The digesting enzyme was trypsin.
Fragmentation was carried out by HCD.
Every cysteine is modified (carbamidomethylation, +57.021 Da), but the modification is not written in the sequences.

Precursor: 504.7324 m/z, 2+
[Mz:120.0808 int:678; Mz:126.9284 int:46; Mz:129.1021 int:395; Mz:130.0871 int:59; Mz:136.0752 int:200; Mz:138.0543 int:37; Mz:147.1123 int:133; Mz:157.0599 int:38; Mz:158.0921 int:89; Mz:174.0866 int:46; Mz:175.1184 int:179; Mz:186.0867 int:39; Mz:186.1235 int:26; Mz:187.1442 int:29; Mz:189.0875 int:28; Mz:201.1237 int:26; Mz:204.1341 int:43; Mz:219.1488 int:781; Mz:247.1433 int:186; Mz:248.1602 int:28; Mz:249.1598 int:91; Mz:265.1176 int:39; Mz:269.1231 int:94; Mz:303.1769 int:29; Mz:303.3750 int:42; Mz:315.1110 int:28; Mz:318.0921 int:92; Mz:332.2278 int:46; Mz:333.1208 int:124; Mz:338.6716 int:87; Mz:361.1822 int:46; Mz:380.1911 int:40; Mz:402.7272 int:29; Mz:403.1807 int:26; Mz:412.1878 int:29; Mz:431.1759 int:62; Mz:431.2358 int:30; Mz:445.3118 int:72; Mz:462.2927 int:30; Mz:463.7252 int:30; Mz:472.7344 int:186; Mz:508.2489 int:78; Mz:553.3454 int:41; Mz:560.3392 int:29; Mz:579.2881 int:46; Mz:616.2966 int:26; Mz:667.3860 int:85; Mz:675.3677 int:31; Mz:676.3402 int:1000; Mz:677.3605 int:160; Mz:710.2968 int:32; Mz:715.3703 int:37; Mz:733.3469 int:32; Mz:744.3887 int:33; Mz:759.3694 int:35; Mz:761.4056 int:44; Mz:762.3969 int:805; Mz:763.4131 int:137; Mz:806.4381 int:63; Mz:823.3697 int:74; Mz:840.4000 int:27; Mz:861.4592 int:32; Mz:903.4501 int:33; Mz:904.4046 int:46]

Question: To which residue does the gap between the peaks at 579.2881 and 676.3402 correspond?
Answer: The match is proline (P): gap 97.0521, residue mass 97.0528.

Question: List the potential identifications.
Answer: NAM[Oxidation]PAFGER
Posterior probability: 99%

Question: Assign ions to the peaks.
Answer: y1 (175.1184) | y3 (361.1822) | y4 (508.2489) | y5 (579.2881) | y6 (676.3402) | y6^2+ (338.6716) | y7 (823.3697) | y7^2+ (412.1878) | b2 (186.0867) | b3 (333.1208) | y7-CH4SO^2+ (380.1911) | y7-H2O^2+ (403.1807) | b3-CH4SO (269.1231) | b3-H2O (315.1110) | a2 (158.0921) | precursor-CH4SO^2+ (472.7344) | Imm-F (120.0808)
Probably mixed in: FVSDDLKGK [z=2] - y1 (147.1123) | y2 (204.1341) | b2 (247.1433) | y3 (332.2278) | y4 (445.3118) | y5 (560.3392) | y6 (675.3677) | y7 (762.3969) | y8 (861.4592)